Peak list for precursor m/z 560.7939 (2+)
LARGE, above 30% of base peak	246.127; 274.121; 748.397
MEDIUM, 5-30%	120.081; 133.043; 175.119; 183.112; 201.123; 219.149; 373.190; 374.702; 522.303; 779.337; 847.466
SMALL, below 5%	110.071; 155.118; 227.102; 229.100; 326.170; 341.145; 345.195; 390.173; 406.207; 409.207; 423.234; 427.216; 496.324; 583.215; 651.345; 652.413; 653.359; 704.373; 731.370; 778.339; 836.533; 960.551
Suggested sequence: C(+57.02)LVPEVTFR [99%]
Modified residues: carbamidomethylation on C1
Formula: C50H81N13O14S
Matched intensity: 89%
Backbone bonds with an ion: 7 of 8
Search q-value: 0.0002
Protein's organism: Homo sapiens
Neutral mass: 1119.573 Da
Residues the ladder does not order: T7-F8
Fragment annotation: 120.081 (imm. F), 133.043 (a(1)), 175.119 (y(1)), 183.112 (internal VT-H2O), 201.123 (internal VT), 227.102 (internal PE), 246.127 (a(2)), 274.121 (b(2)), 326.170 (internal VPE), 345.195 (a(3)), 373.190 (b(3)), 374.702 (y(6)(2+)), 406.207 (y(3)-NH3), 423.234 (y(3)), 427.216 (internal PEVT), 522.303 (y(4)), 651.345 (y(5)), 731.370 (y(6)-NH3), 748.397 (y(6)), 847.466 (y(7)), 960.551 (y(8))

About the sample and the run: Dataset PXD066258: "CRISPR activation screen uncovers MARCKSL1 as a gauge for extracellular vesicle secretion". The biological material was derived from Homo sapiens. Digest: trypsin. Peptide fragmentation: HCD.